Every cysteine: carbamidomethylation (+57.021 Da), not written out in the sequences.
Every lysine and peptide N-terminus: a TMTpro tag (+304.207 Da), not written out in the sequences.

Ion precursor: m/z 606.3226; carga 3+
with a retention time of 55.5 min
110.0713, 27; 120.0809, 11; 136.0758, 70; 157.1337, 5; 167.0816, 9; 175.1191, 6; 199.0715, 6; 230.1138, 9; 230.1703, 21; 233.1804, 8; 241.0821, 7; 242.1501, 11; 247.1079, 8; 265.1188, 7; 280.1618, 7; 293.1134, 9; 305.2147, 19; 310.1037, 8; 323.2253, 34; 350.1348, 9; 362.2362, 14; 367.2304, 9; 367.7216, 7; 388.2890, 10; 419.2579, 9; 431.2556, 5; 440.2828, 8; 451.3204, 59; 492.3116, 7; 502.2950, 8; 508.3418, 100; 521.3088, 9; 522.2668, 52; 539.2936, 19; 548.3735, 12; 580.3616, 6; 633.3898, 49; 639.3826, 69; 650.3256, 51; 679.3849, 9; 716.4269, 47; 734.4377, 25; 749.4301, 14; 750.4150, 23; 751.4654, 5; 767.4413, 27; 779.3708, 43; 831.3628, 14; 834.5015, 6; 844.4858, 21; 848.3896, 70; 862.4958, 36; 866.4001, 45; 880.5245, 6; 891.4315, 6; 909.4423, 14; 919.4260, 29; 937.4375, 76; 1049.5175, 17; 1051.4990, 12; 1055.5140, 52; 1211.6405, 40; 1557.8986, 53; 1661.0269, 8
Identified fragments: 451.32 y1 +K, 508.34 y2 +G, 639.38 y3 +M, 767.44 y4 +Q, 880.52 y5 +L, 362.24 b1 +G, 522.27 b2 +C, 650.33 b3 +Q, 779.37 b4 +E, 866.40 b5 +S, 937.44 b6 +A, 749.43 y4-H2O, 750.42 y4-NH3, 848.39 b5-H2O, 919.43 b6-H2O, 909.44 a6, 242.15 int LQ, 305.21 whole tag
Potential peptides:
  GCQESALQMGK (99%)
Mods: only the fixed ones
Mass error: -0.5 ppm
Share of listed intensity explained: 48%
Backbone bonds with an ion: 10 of 10
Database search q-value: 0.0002

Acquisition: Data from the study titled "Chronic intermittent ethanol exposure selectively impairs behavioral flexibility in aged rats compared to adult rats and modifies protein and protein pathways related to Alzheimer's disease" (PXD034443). Source organism: Rattus norvegicus. The sample: material: hippocampus; time: young adult (8 weeks old at start); tmt mix: ethanol gavage and water gavage rats; fraction: 2. Peptides were produced with trypsin as the protease. Instrument used: Q Exactive HF.